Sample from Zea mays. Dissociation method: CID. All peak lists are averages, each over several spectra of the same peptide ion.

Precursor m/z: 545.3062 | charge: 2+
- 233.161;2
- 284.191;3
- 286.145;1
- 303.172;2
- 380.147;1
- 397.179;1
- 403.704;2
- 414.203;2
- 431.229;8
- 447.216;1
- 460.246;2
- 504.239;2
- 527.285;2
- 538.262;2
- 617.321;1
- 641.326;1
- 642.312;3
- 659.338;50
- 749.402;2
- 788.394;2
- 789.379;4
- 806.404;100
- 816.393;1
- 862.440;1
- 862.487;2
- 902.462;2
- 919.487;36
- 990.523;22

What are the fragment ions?
| m/z | ion |
|---|---|
| 284.191 | b3 |
| 286.145 | y2-NH3 |
| 303.172 | y2 |
| 403.704 | y6²⁺ |
| 414.203 | y3-NH3 |
| 431.229 | y3 |
| 447.216 | AIFD internal |
| 460.246 | y7²⁺ |
| 504.239 | FDLQ internal |
| 527.285 | y4-NH3 |
| 641.326 | y5-H2O |
| 642.312 | y5-NH3 |
| 659.338 | y5 |
| 788.394 | y6-H2O |
| 789.379 | y6-NH3 |
| 806.404 | y6 |
| 902.462 | y7-NH3 |
| 919.487 | y7 |
| 990.523 | y8 |

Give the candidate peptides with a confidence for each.
VAIFDLQQR
Assignment confidence: 99%

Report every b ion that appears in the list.
b3.

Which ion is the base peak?
The annotation at m/z 806.404 is y6, which stands for the last 6 residues (FDLQQR), charge 1+.

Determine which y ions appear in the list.
y2, y3, y5, y6, y7 and y8.